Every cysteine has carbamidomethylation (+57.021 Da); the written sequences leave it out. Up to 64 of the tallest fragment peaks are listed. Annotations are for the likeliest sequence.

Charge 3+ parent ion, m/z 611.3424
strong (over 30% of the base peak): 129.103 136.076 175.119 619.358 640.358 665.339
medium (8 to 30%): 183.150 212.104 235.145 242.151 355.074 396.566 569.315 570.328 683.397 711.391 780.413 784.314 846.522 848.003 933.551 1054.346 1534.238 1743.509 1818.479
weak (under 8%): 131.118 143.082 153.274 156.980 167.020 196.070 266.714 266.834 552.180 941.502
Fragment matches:
175.12	y1
619.36	y5
846.52	y7
933.55	y8
569.32	b6
640.36	b7
711.39	b8
780.41	b9-H2O
683.40	a8
Match: RQAAAAAASTSVKPIFSR - 90%
Precursor mass error: -0.6 ppm | Intensity explained: 41% | Backbone bonds with an ion: 7 of 17 | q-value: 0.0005 | Protein: NADH dehydrogenase [ubiquinone] 1 alpha subcomplex subunit 6 (Ndufa6, Q9CQZ5) | Position in protein: 9-26 | Observed mass: 1831.005 Da | Residues whose order the peaks leave open: R1-A6, S9-T10, V12-K13, P14-S17

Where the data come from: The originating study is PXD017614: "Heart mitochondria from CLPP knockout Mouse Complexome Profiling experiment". Species of origin: Mus musculus. Protease: trypsin. The mass spectrometer was Q Exactive. Charge deconvolution was applied to those fragments whose charge was readable.